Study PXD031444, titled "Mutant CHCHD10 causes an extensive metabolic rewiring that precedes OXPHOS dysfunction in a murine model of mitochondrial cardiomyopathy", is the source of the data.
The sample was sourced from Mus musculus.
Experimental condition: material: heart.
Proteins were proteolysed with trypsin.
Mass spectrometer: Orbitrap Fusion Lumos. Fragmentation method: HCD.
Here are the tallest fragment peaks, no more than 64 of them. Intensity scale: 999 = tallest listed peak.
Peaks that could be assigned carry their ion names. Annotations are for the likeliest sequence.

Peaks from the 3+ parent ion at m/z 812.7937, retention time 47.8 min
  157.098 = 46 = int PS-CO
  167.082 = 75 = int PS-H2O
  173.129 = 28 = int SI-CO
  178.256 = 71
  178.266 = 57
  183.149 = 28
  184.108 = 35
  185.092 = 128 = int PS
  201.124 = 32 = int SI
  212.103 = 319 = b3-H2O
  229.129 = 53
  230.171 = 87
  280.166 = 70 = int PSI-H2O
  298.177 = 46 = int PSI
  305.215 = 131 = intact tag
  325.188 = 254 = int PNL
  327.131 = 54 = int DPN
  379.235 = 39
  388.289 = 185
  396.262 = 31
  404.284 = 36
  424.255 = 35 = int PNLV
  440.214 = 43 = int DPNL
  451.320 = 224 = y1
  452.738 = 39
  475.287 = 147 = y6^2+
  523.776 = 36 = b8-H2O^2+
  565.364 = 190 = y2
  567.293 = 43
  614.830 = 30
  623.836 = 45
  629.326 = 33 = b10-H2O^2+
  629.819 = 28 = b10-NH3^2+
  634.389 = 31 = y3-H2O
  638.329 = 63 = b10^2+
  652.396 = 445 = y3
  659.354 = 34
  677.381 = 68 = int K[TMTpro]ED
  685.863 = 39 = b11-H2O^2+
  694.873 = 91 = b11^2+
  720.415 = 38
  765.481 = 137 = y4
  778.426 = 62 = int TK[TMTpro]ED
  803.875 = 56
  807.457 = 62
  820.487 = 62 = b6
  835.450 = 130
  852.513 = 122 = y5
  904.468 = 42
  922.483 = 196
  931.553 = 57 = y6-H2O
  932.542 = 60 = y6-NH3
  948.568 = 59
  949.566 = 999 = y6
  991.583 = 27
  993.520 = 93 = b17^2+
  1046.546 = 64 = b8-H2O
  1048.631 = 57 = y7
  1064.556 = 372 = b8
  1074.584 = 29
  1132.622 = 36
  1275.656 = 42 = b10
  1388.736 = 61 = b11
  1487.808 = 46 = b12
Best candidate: AASGTK[TMTpro]EDPNLVPSISNK[TMTpro]
ID confidence: 0.99
PTMs: a TMTpro tag on K6 and a TMTpro tag on K18
Molecular formula: C93[13C]14H180N24[15N]4O35
Monoisotopic mass: 2435.3517 Da
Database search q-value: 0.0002
Observed mass: 2435.359 Da